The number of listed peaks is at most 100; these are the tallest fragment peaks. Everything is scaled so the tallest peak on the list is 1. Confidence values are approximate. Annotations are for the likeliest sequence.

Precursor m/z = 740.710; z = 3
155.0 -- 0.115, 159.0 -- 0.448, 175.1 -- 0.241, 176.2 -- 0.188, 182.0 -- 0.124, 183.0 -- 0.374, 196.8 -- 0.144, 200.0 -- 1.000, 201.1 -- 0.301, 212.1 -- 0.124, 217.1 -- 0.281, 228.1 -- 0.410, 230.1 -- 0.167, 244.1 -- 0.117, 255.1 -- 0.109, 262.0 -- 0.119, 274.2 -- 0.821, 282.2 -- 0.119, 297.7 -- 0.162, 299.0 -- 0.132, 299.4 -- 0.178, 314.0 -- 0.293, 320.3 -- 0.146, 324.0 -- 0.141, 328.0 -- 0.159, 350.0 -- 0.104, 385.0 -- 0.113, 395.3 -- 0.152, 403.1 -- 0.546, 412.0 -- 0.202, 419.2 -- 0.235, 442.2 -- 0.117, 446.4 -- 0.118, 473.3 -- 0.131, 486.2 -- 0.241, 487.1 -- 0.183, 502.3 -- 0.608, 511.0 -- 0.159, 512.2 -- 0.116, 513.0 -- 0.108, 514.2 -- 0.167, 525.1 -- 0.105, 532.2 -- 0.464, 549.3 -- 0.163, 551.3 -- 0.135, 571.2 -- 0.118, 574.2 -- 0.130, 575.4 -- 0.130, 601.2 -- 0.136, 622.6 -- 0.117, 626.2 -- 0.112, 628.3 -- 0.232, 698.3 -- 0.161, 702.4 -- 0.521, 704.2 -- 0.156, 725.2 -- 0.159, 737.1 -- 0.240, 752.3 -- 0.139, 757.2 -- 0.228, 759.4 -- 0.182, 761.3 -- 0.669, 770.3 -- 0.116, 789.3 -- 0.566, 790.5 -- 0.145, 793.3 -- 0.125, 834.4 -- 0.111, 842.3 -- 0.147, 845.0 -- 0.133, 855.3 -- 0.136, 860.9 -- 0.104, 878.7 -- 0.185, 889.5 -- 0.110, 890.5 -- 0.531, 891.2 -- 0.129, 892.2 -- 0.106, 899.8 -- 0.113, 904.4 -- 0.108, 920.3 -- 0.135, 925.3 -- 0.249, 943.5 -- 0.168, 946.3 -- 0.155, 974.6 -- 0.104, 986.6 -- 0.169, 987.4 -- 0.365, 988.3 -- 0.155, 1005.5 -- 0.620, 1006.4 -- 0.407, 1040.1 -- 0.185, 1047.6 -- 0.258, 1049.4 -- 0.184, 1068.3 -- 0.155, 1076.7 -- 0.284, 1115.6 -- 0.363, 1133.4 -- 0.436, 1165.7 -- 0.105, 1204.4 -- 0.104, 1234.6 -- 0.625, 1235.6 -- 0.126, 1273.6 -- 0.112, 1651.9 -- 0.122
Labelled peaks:
mz,ion
175.1,y1
200.0,a2
228.1,b2
274.2,y2
395.3,y7^2
403.1,y3
502.3,y4
574.2,b5
702.4,y6
789.3,y7
890.5,y8
986.6,b9
1005.5,y9
1006.4,y9 M+1
1076.7,y10
1133.4,y11
1234.6,y12
1235.6,y12 M+1
Sequence: NLAQFPDTVTGADTSSLVEVR
Confidence: 0.99
Next best: -
Mods: none
Monoisotopic mass: 2219.1070 Da
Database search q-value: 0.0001

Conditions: Protease: trypsin. Dissociation method: HCD. Fragment masses are of low resolution, good to about 0.5 m/z.